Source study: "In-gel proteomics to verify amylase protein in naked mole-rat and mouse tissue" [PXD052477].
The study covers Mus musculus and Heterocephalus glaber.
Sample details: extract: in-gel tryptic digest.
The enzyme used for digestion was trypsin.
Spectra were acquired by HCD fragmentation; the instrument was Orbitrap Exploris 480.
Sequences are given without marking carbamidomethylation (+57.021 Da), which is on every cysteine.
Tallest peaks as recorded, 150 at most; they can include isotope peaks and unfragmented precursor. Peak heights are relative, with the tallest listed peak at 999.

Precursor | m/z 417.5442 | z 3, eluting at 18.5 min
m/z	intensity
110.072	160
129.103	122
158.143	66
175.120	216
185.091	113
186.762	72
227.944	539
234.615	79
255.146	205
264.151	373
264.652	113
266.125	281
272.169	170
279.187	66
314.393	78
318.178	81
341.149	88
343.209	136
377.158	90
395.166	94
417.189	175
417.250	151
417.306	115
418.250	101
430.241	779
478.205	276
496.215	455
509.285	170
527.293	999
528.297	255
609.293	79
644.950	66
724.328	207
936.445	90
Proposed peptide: HQETLDPSAPR (confidence 99%)
Monoisotopic mass: 1249.6051 Da | Precursor mass error: +4.5 ppm | Intensity explained: 73% | Bond coverage: 9 of 10 | Neutral mass: 1249.611 Da | Stretches of unproven order: H1-Q2
Identified fragments: y1 = 175.120, y2 = 272.169, y3 = 343.209, y4 = 430.241, y5 = 527.293, y5++ = 264.151, b2 = 266.125, b3 = 395.166, b4 = 496.215, b5 = 609.293, b6 = 724.328, y2-NH3 = 255.146, y5-H2O = 509.285, b3-H2O = 377.158, b4-H2O = 478.205, internal-PS = 185.091, immonium H = 110.072, y5++ M+1 = 264.652, y5 M+1 = 528.297